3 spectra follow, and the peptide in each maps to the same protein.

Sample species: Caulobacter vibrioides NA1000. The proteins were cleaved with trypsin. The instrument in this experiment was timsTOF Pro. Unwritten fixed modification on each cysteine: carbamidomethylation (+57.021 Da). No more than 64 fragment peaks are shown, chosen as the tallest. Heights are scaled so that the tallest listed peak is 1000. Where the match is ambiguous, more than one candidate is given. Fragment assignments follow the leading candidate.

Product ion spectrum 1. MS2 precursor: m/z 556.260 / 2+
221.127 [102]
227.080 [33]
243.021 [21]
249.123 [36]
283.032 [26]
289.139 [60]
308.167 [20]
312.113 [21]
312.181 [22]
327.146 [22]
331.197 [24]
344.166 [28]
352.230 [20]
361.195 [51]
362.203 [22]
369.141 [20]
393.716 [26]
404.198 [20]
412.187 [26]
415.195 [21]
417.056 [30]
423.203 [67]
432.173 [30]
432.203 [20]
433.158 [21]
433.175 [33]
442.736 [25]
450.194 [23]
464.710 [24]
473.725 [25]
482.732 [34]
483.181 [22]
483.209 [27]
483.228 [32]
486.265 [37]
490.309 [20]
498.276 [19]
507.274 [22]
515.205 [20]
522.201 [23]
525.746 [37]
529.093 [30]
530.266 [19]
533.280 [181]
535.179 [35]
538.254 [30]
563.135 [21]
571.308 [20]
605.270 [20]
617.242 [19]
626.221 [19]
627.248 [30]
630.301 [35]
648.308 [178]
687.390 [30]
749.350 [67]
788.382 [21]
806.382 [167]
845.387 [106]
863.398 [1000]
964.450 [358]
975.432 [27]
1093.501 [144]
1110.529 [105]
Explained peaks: y2 +WR 361.195, y4 +TA 533.280, y5 +D 648.308, y6 +T 749.350, y7 +G 806.382, y8 +G 863.398, y8^2 432.203, y9 +T 964.450, y9^2 482.732, b2 +FT 249.123, y2-NH3 344.166, y5-H2O 630.301, y7-H2O 788.382, y8-H2O 845.387, y8-H2O^2 423.203, y9-H2O^2 473.725, a2 221.127
Best candidate: FTGGTDTAWR
Probability: 99%
Next best: none

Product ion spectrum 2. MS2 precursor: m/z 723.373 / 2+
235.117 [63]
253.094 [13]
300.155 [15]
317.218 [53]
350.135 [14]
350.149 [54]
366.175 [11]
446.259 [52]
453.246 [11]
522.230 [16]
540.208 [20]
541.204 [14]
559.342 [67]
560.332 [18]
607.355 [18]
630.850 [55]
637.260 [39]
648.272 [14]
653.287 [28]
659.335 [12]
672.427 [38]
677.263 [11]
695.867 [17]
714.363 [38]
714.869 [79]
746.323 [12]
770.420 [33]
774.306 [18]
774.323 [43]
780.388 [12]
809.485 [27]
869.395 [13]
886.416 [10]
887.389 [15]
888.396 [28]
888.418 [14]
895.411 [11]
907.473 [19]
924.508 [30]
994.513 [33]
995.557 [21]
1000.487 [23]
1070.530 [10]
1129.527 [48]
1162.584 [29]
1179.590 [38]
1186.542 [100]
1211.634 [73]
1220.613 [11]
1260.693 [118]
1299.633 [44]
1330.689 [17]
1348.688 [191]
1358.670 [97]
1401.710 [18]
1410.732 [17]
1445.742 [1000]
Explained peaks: y3 +GLK 317.218, y4 +E 446.259, y5 +I 559.342, y6 +I 672.427, y7 +H 809.485, y8 +D 924.508, y9 +A 995.557, y11 +DT 1211.634, y12 +H 1348.688, b2 +PH 235.117, b3 +D 350.149, b5 +TA 522.230, b6 +D 637.260, b7 +H 774.323, b8 +I 887.389, b9 +I 1000.487, b10 +E 1129.527, b11 +G 1186.542, b12 +L 1299.633, y8-NH3 907.473, y12-H2O 1330.689, b8-H2O 869.395, a7 746.323, parent-H2O^2 714.363, parent-NH3^2 714.869, parent 1445.742, IEG internal 300.155, DHI internal 366.175
Best candidate: PHDTADHIIEGLK
Probability: 99%
Next best: none

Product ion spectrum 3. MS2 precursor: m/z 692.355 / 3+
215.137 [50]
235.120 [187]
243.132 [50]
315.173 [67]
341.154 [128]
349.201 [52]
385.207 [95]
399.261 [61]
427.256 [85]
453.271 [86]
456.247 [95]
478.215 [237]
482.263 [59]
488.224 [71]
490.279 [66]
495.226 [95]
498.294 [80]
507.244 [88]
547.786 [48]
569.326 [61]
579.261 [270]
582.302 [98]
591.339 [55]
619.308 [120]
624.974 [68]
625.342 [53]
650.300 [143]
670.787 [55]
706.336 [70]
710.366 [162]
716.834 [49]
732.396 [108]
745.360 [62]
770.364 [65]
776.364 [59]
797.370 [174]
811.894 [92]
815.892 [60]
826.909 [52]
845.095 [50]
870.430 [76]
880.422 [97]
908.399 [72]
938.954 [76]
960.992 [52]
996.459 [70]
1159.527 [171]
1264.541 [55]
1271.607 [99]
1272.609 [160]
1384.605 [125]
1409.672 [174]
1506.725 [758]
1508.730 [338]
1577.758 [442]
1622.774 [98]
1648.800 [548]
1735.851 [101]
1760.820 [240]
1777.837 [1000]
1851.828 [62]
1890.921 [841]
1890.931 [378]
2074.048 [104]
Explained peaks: y3 +NAH 341.154, y4 +H 478.215, y5 +T 579.261, y6 +A 650.300, y7 +F 797.370, y9 +AQ 996.459, y10 +Y 1159.527, y11 +L 1272.609, y12 +H 1409.672, y13 +P 1506.725, y14 +A 1577.758, y15 +A 1648.800, y16 +E 1777.837, y17 +I 1890.921, b4 427.256, b5 +A 498.294, b6 +A 569.326, y8-NH3 908.399, y13-NH3^2 745.360, y15-H2O^2 815.892, y16-NH3 1760.820, y16-H2O^2 880.422, a4 399.261, IE-CO internal 215.137, PH internal 235.120, IE internal 243.132, IEAA internal 385.207, PHLYA internal 582.302, PHLYAQ internal 710.366
Best candidate: ALIEAAPHLYAQFATHNAH
Probability: 99%
Next best: none

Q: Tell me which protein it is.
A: Bifunctional protein PutA (putA, A0A0H3C5Q1).

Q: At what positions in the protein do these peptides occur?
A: ALIEAAPHLYAQFATHNAH (380-398), FTGGTDTAWR (762-771), PHDTADHIIEGLK (832-844).

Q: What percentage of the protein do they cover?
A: The coverage comes to 42 of 1029 residues, or 4%.